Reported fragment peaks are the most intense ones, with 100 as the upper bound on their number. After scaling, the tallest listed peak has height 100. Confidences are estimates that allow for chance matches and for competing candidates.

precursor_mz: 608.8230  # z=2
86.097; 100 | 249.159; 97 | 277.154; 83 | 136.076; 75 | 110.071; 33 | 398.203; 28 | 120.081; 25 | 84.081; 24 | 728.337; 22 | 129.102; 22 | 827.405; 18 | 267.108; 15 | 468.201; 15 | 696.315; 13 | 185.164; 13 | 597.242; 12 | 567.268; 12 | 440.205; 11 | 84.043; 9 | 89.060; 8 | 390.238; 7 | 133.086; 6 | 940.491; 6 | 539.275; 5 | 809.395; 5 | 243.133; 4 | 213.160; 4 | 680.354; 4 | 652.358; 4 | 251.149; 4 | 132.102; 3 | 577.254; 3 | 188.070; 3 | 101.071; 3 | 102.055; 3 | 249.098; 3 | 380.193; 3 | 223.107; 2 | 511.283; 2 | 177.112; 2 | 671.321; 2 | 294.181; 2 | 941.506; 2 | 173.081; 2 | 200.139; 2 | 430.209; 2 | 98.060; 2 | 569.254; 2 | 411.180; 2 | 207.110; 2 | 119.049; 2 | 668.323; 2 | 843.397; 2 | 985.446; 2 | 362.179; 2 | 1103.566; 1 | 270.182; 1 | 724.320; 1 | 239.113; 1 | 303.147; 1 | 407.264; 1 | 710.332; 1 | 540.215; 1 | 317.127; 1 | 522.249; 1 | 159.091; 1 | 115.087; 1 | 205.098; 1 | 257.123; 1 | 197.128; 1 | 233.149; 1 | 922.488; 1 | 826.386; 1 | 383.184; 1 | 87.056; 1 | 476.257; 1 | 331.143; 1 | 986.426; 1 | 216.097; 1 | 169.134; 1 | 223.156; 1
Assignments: {"132.102": "y_1", "398.203": "y_3", "511.283": "y_4", "671.321": "y_6", "728.337": "y_7", "827.405": "y_8", "940.491": "y_9", "277.154": "b_2", "390.238": "b_3", "243.133": "y_2-H2O", "380.193": "y_3-H2O", "710.332": "y_7-H2O", "809.395": "y_8-H2O", "922.488": "y_9-H2O", "249.159": "a_2", "185.164": "IV-CO internal", "213.160": "IV internal", "223.156": "LH-CO internal", "239.113": "HE-CO internal", "249.098": "HE-H2O internal", "251.149": "LH internal", "267.108": "HE internal", "270.182": "IVG internal", "317.127": "VGGC internal", "331.143": "GGCL internal", "411.180": "GCLH internal", "84.043": "imm(E-H2O)", "86.097": "imm(L/I)", "102.055": "imm(E)", "110.071": "imm(H)", "136.076": "imm(Y)"}
First choice: IYIVGGCLHEL (0.99)
PTMs: none; Formula: C56H89N13O15S; Precursor mass error: -0.6 ppm; Matched intensity: 71%; From protein: Kelch-like protein 42 (KLHL42, Q9P2K6); Measured neutral mass: 1215.631 Da; Residues the ladder does not order: I1-Y2, G6-C7, H9-E10

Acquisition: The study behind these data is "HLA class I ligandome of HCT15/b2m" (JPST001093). This sample is of Homo sapiens origin. Take into account that no protease digestion was applied to these peptides. Data acquired on Q Exactive.